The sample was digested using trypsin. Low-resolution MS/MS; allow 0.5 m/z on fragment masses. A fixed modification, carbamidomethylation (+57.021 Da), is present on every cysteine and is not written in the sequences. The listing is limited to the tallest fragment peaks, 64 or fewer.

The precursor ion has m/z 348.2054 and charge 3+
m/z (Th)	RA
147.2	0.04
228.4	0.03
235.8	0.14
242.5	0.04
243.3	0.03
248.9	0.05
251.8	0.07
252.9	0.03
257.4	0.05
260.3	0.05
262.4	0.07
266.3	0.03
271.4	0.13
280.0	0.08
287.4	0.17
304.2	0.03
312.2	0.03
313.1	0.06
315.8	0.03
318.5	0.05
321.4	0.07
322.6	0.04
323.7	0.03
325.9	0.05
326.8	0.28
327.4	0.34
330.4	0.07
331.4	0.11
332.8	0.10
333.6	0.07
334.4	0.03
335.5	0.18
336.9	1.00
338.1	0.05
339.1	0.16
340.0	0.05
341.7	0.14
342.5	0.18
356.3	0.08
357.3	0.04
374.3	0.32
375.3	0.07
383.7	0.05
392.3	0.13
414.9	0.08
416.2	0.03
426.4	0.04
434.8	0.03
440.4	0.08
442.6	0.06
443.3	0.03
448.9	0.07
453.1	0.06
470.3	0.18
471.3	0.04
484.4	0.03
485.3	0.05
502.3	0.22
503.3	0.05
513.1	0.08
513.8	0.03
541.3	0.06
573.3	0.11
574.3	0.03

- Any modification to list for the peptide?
  Modifications to report: none.

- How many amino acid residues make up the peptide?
  Number of residues: 9.

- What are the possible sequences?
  {"KNINAQNLK": "98%"}

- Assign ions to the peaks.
  374.3	y3
502.3	y4
342.5	p-H2O+++
470.3	b4
287.4	y5++
235.8	b4++
271.4	b5++
392.3	b7++
573.3	y5
356.3	b3 or y3-H2O
375.3	y3 iso1
541.3	b5
503.3	y4 iso1
147.2	y1
471.3	b4 iso1
574.3	y5 iso1